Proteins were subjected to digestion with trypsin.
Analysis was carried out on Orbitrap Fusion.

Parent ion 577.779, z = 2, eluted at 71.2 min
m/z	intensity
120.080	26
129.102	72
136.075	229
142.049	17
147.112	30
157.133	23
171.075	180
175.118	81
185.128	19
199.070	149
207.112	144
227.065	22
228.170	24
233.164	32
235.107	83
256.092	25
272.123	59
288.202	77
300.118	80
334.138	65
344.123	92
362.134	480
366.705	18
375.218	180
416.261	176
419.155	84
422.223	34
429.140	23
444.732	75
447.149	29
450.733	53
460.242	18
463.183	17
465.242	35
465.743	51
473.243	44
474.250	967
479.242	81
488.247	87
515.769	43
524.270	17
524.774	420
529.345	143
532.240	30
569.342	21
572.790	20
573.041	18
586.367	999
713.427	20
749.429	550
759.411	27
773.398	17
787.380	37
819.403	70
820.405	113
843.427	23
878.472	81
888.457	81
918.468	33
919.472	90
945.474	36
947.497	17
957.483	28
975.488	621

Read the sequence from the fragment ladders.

A neutral mass of 1153.543 Da follows from the precursor at m/z 577.779 with charge 2+.

The y series is read from the C-terminus and starts from water plus a proton (19.018):
y1 175.118: +156.100 = R
y2 288.202: +113.084 = L/I
y3 416.261: +128.059 = Q
y4 529.345: +113.084 = L/I
y5 586.367: +57.022 = G
y6 749.429: +163.062 = Y
y7 878.472: +129.043 = E
Intact peptide (MH+) less the final y ion: 276.08 = a gap that fits E + M(+15.99) (order open)

The steps fix [276.08 Da]EYGLQLR, where a mass stands for residues that they leave open. I and L are not distinguished.

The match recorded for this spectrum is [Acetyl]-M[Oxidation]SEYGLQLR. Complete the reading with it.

276.08 Da is [Acetyl]-M[Oxidation]S, whose residues add up to 276.078.
Peptide mass: 1153.544 Da (calculated).

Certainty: firm
Explained peaks: 586.367 y(5), 474.250 y(8)-H2O^2, 749.429 y(6), 136.075 immonium Y, 375.218 y(6)^2, 416.261 y(3), 529.345 y(4), 175.118 y(1), 878.472 y(7), 288.202 y(2), 569.342 y(5)-NH3, 366.705 y(6)-NH3^2, 947.497 y(8)-H2O